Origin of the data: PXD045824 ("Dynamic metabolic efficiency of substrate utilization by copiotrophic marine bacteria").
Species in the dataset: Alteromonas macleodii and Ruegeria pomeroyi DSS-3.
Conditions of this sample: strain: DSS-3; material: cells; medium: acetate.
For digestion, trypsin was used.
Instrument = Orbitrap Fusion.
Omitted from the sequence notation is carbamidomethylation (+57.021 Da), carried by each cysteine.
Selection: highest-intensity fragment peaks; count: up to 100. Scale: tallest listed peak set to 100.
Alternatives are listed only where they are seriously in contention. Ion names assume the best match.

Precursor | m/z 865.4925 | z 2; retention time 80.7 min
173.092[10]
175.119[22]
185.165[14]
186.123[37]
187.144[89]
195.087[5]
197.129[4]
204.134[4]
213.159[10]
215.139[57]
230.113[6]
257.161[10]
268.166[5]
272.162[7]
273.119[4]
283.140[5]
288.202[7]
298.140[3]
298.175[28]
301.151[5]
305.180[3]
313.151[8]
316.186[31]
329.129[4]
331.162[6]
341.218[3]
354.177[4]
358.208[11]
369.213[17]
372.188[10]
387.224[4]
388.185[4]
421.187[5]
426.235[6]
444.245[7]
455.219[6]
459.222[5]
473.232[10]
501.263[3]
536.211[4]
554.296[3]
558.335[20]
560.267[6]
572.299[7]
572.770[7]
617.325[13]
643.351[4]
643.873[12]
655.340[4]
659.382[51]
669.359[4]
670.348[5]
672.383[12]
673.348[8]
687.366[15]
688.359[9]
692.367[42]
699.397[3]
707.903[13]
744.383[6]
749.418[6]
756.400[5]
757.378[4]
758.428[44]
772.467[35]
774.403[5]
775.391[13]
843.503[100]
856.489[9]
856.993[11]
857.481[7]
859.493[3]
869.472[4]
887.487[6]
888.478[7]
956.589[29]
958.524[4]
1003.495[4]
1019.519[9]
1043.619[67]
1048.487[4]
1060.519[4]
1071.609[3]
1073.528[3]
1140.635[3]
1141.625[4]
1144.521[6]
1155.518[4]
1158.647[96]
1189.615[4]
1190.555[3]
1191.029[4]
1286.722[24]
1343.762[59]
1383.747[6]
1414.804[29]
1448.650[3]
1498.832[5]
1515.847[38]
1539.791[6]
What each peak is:
y(1)	175.119
y(2)	288.202
y(5)	558.335
y(6)	659.382
y(7)	772.467
y(8)	843.503
y(9)	956.589
y(10)	1043.619
y(11)	1158.647
y(12)^2+	643.873
y(13)	1343.762
y(13)^2+	672.383
y(14)	1414.804
y(14)^2+	707.903
y(15)	1515.847
y(15)^2+	758.428
b(2)	215.139
b(3)	316.186
b(4)	387.224
b(5)	444.245
b(7)	687.366
b(8)	774.403
b(9)	887.487
b(10)	958.524
b(11)	1071.609
y(11)-H2O	1140.635
y(11)-NH3	1141.625
y(14)-NH3^2+	699.397
y(15)-NH3	1498.832
y(15)-H2O^2+	749.418
b(2)-H2O	197.129
b(3)-H2O	298.175
b(4)-H2O	369.213
b(5)-H2O	426.235
b(7)-H2O	669.359
b(8)-NH3	757.378
b(9)-H2O	869.472
a(2)	187.144
a(9)	859.493
parent-H2O^2+	856.489
int(TA)	173.092
int(VL-CO)	185.165
int(GK)	186.123
int(VL)	213.159
int(TAG)	230.113
int(AGK)	257.161
int(SIA)	272.162
int(TGN)	273.119
int(GKD)	301.151
int(KDS-H2O)	313.151
int(KDS)	331.162
int(TAGK)	358.208
int(AGKD)	372.188
int(GKDS)	388.185
parent-H2O^2+ M+1	856.993
Candidates:
* TITAGKDSIAITGNVLR (confidence 99%)
Modified residues: none; Theoretical neutral mass: 1728.9734 Da; Share of listed intensity explained: 79%; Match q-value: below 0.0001; Organism: Ruegeria pomeroyi; Precursor neutral mass: 1728.970 Da